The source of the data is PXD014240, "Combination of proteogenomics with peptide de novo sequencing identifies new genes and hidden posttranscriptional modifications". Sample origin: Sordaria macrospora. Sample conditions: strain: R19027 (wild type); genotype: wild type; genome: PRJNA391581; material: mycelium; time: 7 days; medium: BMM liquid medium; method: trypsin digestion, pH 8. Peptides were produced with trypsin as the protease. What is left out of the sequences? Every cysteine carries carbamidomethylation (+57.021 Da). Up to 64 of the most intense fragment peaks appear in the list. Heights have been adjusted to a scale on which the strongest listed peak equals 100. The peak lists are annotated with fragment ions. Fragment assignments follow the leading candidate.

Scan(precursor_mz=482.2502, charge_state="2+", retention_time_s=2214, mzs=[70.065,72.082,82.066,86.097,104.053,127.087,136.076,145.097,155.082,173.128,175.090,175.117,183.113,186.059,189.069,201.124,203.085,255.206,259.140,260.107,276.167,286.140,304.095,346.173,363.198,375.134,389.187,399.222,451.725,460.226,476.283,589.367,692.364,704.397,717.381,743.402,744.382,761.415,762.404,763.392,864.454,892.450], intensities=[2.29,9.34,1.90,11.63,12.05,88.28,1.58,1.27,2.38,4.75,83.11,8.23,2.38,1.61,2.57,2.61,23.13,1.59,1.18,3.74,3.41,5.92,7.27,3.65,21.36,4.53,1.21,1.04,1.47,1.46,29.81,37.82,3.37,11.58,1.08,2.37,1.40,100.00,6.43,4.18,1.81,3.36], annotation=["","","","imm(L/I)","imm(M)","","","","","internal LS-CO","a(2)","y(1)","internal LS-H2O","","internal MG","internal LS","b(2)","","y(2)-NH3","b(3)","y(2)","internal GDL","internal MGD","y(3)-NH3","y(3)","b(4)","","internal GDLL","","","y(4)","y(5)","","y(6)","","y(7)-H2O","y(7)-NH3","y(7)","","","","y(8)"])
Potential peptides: {"AMGDLLSTR": "99%"}
Mods: none | Formula: C39H70N12O14S | Calculated monoisotopic mass: 962.4855 Da | Error: +0.3 ppm | Explained intensity: 75% | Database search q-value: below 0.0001 | Measured neutral mass: 962.486 Da | Residues the ladder does not order: none